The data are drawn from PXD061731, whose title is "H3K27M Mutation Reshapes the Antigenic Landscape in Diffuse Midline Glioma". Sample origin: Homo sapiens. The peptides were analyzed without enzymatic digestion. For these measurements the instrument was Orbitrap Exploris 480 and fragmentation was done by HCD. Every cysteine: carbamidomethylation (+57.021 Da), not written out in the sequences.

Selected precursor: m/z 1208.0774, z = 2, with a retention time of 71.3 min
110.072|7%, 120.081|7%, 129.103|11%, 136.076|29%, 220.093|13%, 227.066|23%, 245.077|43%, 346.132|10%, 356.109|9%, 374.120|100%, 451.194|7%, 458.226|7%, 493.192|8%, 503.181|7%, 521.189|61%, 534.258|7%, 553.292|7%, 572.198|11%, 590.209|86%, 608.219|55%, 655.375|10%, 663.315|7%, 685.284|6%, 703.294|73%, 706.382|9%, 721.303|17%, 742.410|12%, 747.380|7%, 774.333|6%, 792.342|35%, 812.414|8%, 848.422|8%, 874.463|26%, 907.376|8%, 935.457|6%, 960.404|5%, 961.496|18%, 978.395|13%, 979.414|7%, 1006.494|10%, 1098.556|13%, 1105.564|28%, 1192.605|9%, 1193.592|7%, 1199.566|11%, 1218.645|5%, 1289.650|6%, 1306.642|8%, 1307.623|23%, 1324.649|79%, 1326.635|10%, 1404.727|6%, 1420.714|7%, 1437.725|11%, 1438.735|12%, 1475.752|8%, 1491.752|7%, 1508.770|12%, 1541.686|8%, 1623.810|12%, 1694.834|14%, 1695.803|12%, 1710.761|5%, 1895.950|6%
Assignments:
m/z 220.093: y2
m/z 874.463: y9
m/z 961.496: y10
m/z 1098.556: y11
m/z 1324.649: y13
m/z 1437.725: y14
m/z 1508.770: y15
m/z 1623.810: y16
m/z 1694.834: y17
m/z 245.077: b2
m/z 374.120: b3
m/z 521.189: b4
m/z 608.219: b5
m/z 721.303: b6
m/z 792.342: b7
m/z 907.376: b8
m/z 1541.686: b14
m/z 1306.642: y13-H2O
m/z 1307.623: y13-NH3
m/z 1420.714: y14-NH3
m/z 1491.752: y15-NH3
m/z 227.066: b2-H2O
m/z 356.109: b3-H2O
m/z 503.181: b4-H2O
m/z 590.209: b5-H2O
m/z 703.294: b6-H2O
m/z 774.333: b7-H2O
m/z 960.404: b9-H2O
m/z 493.192: a4
m/z 1199.566: parent-NH3^2+
m/z 451.194: int PEHS
m/z 110.072: H immonium
m/z 120.081: F immonium
m/z 1438.735: y14 iso1
Sequence: (ac)-SDEFSLADALPEHSPAKTSAVSN
Assignment confidence: high
Other candidates: -
Modifications: acetylation on the N-terminus; Formula: C103H159N27O40; Calculated mass: 2414.1238 Da; Bonds covered: 13 of 22; Source protein: MAPK-interacting and spindle-stabilizing protein-like (MAPK1IP1L, Q8NDC0); Position in protein: 2-24; Neutral mass: 2414.140 Da; Order not fixed by the main ion series: S1-D2, P11-E12, P15-V21, S22-N23